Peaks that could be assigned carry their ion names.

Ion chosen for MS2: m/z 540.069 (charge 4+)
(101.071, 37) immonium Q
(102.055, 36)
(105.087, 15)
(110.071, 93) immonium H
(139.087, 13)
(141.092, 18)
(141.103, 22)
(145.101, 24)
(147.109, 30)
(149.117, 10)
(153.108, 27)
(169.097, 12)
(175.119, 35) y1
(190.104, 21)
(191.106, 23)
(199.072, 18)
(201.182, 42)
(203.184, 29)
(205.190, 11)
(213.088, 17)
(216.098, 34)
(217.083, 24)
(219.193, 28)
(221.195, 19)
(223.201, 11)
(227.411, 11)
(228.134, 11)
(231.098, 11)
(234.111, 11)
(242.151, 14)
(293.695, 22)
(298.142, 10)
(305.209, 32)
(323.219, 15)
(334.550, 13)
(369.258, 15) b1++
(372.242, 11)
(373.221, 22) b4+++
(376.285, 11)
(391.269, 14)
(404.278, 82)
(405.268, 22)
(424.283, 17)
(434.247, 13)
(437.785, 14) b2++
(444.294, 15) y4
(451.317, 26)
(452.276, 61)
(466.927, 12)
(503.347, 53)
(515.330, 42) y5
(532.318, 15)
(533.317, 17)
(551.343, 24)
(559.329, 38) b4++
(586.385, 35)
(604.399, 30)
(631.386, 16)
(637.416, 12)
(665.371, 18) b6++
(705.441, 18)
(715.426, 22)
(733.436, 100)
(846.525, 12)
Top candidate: [iTRAQ8plex]-K[iTRAQ8plex]HQDPDSLIAGVIR
Probability correct: 99%
Alternative assignments: none found
Modified residues: an iTRAQ 8-plex tag on the N-terminus and an iTRAQ 8-plex tag on K1 | Explained intensity: 21% | Backbone bonds with an ion: 7 of 13 | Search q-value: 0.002 | Neutral mass: 2156.247 Da

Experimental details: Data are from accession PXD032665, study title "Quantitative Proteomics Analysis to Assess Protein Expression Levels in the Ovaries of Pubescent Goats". Organism(s): Capra hircus. Recorded for this sample: strain: Anhui white goat; material: ovary; itraq mix: prepubertal and pubertal ovaries. The protease used was trypsin. Recorded on Q Exactive HF.